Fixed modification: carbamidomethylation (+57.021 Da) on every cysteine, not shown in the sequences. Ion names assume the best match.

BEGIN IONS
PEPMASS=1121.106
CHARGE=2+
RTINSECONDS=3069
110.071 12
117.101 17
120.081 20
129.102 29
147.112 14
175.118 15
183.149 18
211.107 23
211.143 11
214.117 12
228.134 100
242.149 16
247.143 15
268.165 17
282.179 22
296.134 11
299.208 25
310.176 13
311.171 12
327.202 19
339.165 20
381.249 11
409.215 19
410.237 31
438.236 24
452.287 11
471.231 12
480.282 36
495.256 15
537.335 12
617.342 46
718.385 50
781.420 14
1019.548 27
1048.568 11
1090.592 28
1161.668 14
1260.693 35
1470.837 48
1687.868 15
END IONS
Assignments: y1 +K 147.112 | y2 +Y 310.176 | y4 +GL 480.282 | y5 +H 617.342 | y6 +T 718.385 | y9 +STI 1019.548 | y10 +A 1090.592 | y12 +GL 1260.693 | y14 +PL 1470.837 | y16 +GC 1687.868 | b2 +VQ 228.134 | y1-H2O 129.102 | b2-NH3 211.107 | b5-NH3 438.236 | internal-PL-CO 183.149 | internal-PL 211.143 | internal-GGV 214.117 | internal-QL 242.149 | internal-PLG 268.165 | internal-THG 296.134 | internal-LGGV 327.202 | internal-PLGL 381.249 | internal-ITHG 409.215 | internal-PLGLA 452.287 | internal-HGLY 471.231 | imm(H) 110.071
ID: VQLGGVGCPLGLASTITHGLYK
ID confidence: 99%
Alternative assignments: none
Calculated mass: 2240.1987 Da
Matched intensity: 73%
Bonds covered: 11 of 21
Precursor neutral mass: 2240.197 Da
Order not shown by the fragments: V1-Q2, L3-V6, G7-C8, P9-L10, G11-L12, S14-I16, G19-L20

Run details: The sample: run type: standard. Spectra were acquired by HCD fragmentation. These are synthetic peptides, not a digest.